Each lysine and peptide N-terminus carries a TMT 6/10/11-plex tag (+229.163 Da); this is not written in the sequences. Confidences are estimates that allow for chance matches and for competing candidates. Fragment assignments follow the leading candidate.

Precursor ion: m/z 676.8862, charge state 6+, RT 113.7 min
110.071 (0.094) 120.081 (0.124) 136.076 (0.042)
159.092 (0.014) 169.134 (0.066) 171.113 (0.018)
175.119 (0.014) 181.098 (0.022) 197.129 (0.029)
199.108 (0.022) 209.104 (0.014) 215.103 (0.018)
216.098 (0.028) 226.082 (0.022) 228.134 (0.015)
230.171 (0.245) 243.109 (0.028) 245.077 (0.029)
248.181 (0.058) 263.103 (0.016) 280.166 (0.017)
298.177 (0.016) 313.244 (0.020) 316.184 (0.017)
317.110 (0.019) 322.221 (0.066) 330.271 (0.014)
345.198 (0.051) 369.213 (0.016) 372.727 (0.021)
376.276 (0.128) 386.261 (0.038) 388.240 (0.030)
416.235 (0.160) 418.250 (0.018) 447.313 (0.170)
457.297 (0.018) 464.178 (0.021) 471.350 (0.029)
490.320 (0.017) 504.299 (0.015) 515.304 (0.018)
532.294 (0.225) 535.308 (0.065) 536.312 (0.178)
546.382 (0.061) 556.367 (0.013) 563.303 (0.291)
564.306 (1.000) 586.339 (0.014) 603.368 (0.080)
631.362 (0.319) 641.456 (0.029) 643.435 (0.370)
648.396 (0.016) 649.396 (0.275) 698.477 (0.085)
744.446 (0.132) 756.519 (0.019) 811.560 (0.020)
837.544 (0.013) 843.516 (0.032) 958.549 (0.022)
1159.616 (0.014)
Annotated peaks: 376.276 y1 +K, 447.313 y2 +A, 546.382 y3 +V, 643.435 y4 +P, 322.221 y4(2+), 756.519 y5 +L, 418.250 b2 +ST, 532.294 b3 +N, 631.362 b4 +V, 744.446 b5 +I, 843.516 b6 +V, 958.549 b7 +D, 1159.616 b10 +SGG, 504.299 a3, 603.368 a4, 228.134 internal-LGG, 280.166 internal-PTV-18, 298.177 internal-PTV, 317.110 internal-DSGG, 369.213 internal-PTVA, 556.367 internal-KPT, 641.456 internal-GLLK, 120.081 immonium F, 230.171 whole tag
Peptide: STNVIVDSGGFDELGGLLKPTVASQNQNLPVAK
Confidence: 90%
Elemental formula: C171[13C]12H302N43[15N]3O56
Theoretical neutral mass: 4055.2511 Da
Species: Homo sapiens

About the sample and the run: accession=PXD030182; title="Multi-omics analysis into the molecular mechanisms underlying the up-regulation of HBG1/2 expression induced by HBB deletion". The sample comes from Homo sapiens. Conditions of this sample: strain: HUDEP2; material: cells; mixed conditions: wild type and HBB knockout. Cleaved with trypsin. Instrument: LTQ Orbitrap (fragmentation by HCD).